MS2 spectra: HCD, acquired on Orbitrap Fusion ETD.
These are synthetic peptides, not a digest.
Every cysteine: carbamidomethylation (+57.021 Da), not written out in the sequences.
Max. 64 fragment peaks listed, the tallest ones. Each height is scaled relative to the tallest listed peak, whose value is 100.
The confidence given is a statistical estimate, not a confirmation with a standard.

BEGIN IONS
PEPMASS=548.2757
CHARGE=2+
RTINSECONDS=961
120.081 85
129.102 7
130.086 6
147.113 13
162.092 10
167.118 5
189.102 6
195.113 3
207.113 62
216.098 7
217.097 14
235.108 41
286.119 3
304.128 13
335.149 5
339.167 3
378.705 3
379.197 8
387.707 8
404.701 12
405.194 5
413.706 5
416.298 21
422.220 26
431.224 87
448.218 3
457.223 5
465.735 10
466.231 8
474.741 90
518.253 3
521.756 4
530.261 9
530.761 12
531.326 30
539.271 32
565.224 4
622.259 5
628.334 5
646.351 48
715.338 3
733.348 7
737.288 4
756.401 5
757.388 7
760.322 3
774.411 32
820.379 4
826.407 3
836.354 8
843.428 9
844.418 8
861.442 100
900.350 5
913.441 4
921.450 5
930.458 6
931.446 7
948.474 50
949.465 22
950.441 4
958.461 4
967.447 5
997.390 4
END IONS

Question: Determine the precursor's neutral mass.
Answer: 1094.537 Da, which is the difference m/z − 1.00728 multiplied by 2.

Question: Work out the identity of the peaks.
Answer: {"147.113": "y1 +K", "416.298": "y3 +RL", "531.326": "y4 +D", "646.351": "y5 +D", "774.411": "y6 +Q", "387.707": "y6(2+)", "861.442": "y7 +S", "431.224": "y7(2+)", "948.474": "y8 +S", "474.741": "y8(2+)", "235.108": "b2 +FS", "565.224": "b5 +SQD", "836.354": "b7 +DR", "129.102": "y1-18", "130.086": "y1-17", "756.401": "y6-18", "757.388": "y6-17", "378.705": "y6-18(2+)", "379.197": "y6-17(2+)", "843.428": "y7-18", "844.418": "y7-17", "422.220": "y7-18(2+)", "930.458": "y8-18", "465.735": "y8-18(2+)", "217.097": "b2-18", "304.128": "b3-18", "207.113": "a2", "539.271": "parent-18(2+)", "216.098": "internal SQ", "120.081": "F immonium", "466.231": "y8-18(2+) M+1", "949.465": "y8 M+1"}

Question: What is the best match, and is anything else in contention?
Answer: FSSQDDRLK - confident, 99%

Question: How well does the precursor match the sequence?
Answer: Theoretical m/z 548.2751; mass error +1.1 ppm.

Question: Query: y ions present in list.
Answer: y1, y3, y4, y5, y6, y7 and y8.